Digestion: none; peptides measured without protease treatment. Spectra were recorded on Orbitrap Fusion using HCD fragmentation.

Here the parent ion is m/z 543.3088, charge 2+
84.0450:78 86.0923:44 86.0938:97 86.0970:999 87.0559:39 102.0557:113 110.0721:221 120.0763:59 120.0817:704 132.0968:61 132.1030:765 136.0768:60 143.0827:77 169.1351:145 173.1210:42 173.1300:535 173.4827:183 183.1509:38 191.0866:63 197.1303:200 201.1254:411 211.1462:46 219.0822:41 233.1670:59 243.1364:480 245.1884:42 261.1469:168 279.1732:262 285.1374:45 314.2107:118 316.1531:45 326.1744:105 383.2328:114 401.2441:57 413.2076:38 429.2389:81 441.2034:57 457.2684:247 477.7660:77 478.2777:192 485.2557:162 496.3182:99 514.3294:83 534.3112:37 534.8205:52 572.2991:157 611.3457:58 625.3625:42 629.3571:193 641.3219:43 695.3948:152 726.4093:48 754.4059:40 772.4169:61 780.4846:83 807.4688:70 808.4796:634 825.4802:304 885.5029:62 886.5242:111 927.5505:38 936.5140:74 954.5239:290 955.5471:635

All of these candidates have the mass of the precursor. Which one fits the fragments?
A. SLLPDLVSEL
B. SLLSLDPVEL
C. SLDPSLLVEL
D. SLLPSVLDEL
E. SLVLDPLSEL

SLLSLDPVEL, labeled B.

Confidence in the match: 0.99
Assignments:
imm(E-H2O) 84.05
imm(L/I) 86.10
imm(E) 102.06
y1 132.10
internal PV-CO 169.14
a2 173.13
internal PV 197.13
b2 201.13
y2-H2O 243.14
y2 261.15
b3 314.21
internal SLD 316.15
internal LDP 326.17
b4-H2O 383.23
b4 401.24
internal SLDP 413.21
internal LSLD 429.24
internal DPVE 441.20
y4 457.27
b5-H2O 496.32
b5 514.33
precursor-H2O²⁺ 534.31
y5 572.30
b6-H2O 611.35
b6 629.36
b7 726.41
y7-H2O 754.41
y7 772.42
b8-H2O 807.47
b8 825.48
y8 885.50
b9-H2O 936.51
b9 954.52